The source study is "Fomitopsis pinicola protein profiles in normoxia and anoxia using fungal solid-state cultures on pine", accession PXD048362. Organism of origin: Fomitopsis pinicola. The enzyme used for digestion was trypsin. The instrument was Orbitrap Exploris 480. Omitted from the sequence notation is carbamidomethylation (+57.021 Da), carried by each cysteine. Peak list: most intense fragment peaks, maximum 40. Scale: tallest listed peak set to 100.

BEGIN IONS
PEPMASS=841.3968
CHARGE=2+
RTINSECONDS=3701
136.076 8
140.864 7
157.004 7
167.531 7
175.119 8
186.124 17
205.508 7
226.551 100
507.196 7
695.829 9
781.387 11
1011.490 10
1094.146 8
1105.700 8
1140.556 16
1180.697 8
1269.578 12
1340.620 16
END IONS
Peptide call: NVQAEEMVEFSSGVR
Est. probability: 90%
Mods: none; Molecular formula: C70H112N20O26S; Precursor mass error: +0.8 ppm; Explained intensity: 28%; Cleavages seen: 5 of 14; Precursor neutral mass: 1680.779 Da; Residues the ladder does not order: N1-Q3, M7-V8, E9-V14
Peak annotations: 175.119 is y1, 186.124 is a2, 781.387 is y7, 1011.490 is y9, 1269.578 is y11, 1340.620 is y12